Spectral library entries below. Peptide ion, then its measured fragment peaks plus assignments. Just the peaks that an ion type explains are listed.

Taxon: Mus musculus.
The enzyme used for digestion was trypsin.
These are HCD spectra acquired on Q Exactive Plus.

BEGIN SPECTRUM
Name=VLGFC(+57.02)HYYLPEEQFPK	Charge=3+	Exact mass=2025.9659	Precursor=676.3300
m/e | RA | annotation
:-: | :-: | :-:
185.165 | 1000 | a2
874.429 | 958 | y7
244.165 | 587 | y2
213.160 | 287 | b2
1150.581 | 252 | y9
631.270 | 239 | int PEEQF
1040.466 | 220 | b8
484.204 | 201 | int PEEQ
391.234 | 199 | y3
648.335 | 192 | y5
987.509 | 182 | y8
1313.646 | 175 | y10
356.145 | 174 | int PEE
227.102 | 173 | int PE
777.379 | 163 | y6
226.155 | 141 | y2-H2O
502.186 | 138 | int GFC(+57.02)H
877.407 | 122 | b7
437.718 | 110 | y7^2+
519.293 | 91 | y4
199.108 | 90 | int PE-CO
298.097 | 89 | int C(+57.02)H
1153.543 | 84 | b9
147.113 | 77 | y1
301.129 | 69 | int HY
502.265 | 62 | y4-NH3
714.339 | 60 | b6
907.916 | 58 | y14^2+
1450.707 | 57 | y11
270.181 | 52 | b3
1012.465 | 48 | a8
258.109 | 47 | int EQ
461.163 | 45 | int C(+57.02)HY
624.222 | 45 | int C(+57.02)HYY
760.354 | 44 | y6-NH3
849.410 | 41 | a7
501.281 | 41 | y4-H2O
725.854 | 26 | y11^2+
365.126 | 25 | int GFC(+57.02)
270.103 | 25 | int C(+57.02)H-CO
273.134 | 25 | int HY-CO
END SPECTRUM
How sure: very high

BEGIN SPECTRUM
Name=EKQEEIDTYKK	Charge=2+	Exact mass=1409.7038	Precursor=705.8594
m/e | RA | annotation
:-: | :-: | :-:
129.102 | 1000 | y1-H2O
240.134 | 489 | b2-H2O
1025.515 | 241 | y8
147.113 | 205 | y1
539.318 | 197 | y4
1153.573 | 192 | y9
1136.548 | 192 | y9-NH3
767.430 | 170 | y6
654.346 | 163 | y5
386.203 | 152 | b3
275.208 | 137 | y2
696.855 | 124 | p-H2O^2+
896.470 | 124 | y7
258.146 | 102 | b2
130.086 | 84 | y1-NH3
292.165 | 75 | int YK
1135.555 | 58 | y9-H2O
438.270 | 58 | y3
368.193 | 53 | b3-H2O
1007.498 | 52 | y8-H2O
497.232 | 34 | b4-H2O
626.277 | 31 | b5-H2O
101.071 | 27 | Q immonium
568.282 | 25 | y9-H2O^2+
641.337 | 24 | y10^2+
136.076 | 23 | Y immonium
END SPECTRUM
How sure: very high